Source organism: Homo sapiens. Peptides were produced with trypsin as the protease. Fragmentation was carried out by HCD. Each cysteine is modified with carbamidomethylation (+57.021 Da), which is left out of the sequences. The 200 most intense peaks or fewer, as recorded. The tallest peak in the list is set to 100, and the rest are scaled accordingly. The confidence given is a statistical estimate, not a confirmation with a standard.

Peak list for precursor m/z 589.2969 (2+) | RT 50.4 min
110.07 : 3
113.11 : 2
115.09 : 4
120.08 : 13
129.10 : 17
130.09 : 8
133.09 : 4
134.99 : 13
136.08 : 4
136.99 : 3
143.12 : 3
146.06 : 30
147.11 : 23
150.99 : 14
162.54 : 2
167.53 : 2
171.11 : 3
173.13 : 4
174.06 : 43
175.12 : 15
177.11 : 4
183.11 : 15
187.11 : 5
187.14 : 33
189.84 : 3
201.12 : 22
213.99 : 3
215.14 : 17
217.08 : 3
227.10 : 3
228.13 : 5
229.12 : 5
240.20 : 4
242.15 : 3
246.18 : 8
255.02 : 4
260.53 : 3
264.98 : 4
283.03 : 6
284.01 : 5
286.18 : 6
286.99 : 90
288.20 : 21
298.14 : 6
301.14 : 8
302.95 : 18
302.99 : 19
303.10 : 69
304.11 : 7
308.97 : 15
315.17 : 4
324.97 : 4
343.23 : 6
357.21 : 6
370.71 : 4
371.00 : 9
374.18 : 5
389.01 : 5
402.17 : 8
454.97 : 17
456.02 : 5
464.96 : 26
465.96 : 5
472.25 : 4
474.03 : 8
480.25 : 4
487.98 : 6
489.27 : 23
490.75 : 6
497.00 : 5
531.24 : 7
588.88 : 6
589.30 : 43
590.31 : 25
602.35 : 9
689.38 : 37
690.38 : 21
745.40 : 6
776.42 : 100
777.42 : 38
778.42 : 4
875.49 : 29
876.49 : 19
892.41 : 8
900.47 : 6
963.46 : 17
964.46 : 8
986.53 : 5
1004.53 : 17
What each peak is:
- 147.11: y1
- 246.18: y2
- 489.27: y4
- 602.35: y5
- 689.38: y6
- 776.42: y7
- 875.49: y8
- 129.10: y1-H2O
- 130.09: y1-NH3
- 357.21: y3-H2O
- 986.53: y9-NH3
- 589.30: p++
- 315.17: int QVS
- 690.38: y6 13C
- 777.42: y7 13C
- 778.42: y7 13C2
- 876.49: y8 13C
Match: (carb)-MQVSSLNEVK (90%)
Mods: carbamylation on the N-terminus
Formula: C48H84N14O18S
Calculated monoisotopic mass: 1176.5809 Da
Precursor error: -1.4 ppm
Organism: Homo sapiens
Order taken from the database: M1-Q2, N7-E8